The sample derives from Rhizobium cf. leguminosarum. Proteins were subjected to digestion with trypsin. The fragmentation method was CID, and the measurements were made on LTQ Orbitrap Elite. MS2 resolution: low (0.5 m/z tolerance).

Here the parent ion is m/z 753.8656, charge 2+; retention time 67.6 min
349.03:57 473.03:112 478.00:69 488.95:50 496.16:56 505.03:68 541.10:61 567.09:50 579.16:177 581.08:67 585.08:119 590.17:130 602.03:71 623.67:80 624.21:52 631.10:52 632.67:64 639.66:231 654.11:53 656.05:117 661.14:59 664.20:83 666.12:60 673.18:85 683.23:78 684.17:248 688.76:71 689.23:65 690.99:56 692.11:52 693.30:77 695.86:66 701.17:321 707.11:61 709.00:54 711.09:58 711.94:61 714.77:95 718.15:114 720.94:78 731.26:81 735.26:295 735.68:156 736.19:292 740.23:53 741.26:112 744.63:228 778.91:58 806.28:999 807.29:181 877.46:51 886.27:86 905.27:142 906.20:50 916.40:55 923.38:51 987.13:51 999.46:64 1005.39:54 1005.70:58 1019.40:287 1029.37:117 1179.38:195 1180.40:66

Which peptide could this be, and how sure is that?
{"LDVC[Carbamidomethyl]NVGGLTEAMK": 0.99}

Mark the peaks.
349.03	y_3
478.00	y_4
579.16	y_5
585.08	b_5-NH3
590.17	y_11^2
602.03	b_5
639.66	y_12^2
673.18	a_6
683.23	b_6-H2O
684.17	b_6-NH3
701.17	b_6
731.26	y_7-H2O
740.23	b_7-H2O
741.26	b_7-NH3
744.63	parent-H2O^2
806.28	y_8
807.29	y_8 isotope
905.27	y_9
906.20	y_9 isotope
1019.40	y_10
1029.37	b_10
1179.38	y_11
1180.40	y_11 isotope

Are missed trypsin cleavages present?
The peptide contains none.

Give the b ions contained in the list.
b5, b6 and b10.

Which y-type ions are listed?
y3, y4, y5, y8, y9, y10, y11 and y12.

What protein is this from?
Galactonate dehydratase (A4A59_03135, A0A154IHY9, Rhizobium leguminosarum), residues 267 to 280 (other genes whose proteins hold it: 19).